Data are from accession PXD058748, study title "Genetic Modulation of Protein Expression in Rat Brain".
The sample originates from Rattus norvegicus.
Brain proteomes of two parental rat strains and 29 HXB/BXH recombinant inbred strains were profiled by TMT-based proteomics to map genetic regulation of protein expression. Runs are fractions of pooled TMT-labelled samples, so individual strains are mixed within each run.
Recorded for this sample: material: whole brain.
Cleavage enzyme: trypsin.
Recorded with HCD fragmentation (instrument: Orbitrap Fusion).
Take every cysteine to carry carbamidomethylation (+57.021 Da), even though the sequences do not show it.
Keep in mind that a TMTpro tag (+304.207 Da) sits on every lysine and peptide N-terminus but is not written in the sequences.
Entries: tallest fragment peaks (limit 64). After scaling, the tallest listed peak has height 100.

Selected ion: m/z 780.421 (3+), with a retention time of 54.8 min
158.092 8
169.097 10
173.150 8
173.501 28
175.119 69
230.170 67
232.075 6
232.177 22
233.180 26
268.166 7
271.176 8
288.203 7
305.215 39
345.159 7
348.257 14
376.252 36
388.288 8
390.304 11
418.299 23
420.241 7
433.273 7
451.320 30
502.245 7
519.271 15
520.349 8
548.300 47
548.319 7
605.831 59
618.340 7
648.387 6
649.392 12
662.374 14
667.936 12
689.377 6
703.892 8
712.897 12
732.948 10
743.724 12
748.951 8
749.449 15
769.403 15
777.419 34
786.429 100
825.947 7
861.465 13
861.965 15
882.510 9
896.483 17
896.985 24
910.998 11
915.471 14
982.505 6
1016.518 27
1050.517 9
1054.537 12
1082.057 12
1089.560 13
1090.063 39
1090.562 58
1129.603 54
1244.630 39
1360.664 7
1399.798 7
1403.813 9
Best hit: AGDKDDITEPAVCALR
Estimated confidence: 99%
Mods: only the fixed ones
Chemical formula: C87[13C]14H169N23[15N]4O33S
Calculated monoisotopic mass: 2338.2448 Da
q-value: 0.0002
Protein match: Junction plakoglobin (Jup, Q6P0K8)
Taxon: Rattus norvegicus
Order not fixed by the main ion series: K4-D5, C13-A14
Peak identities: [(175.119, "y(1)"), (288.203, "y(2)"), (519.271, "y(4)"), (618.340, "y(5)"), (689.377, "y(6)"), (786.429, "y(7)"), (915.471, "y(8)"), (1016.518, "y(9)"), (1129.603, "y(10)"), (1244.630, "y(11)"), (896.483, "y(13)++"), (982.505, "y(15)++"), (376.252, "b(1)"), (433.273, "b(2)"), (548.300, "b(3)"), (548.319, "b(5)++"), (605.831, "b(6)++"), (662.374, "b(7)++"), (712.897, "b(8)++"), (777.419, "b(9)++"), (825.947, "b(10)++"), (861.465, "b(11)++"), (910.998, "b(12)++"), (158.092, "y(1)-NH3"), (271.176, "y(2)-NH3"), (502.245, "y(4)-NH3"), (769.403, "y(7)-NH3"), (703.892, "b(8)-H2O++"), (348.257, "a(1)"), (169.097, "internal-PA"), (232.075, "internal-CA"), (268.166, "internal-PAV"), (345.159, "internal-CAL"), (305.215, "whole tag"), (861.965, "b(11)++ M+1"), (896.985, "y(13)++ M+1")]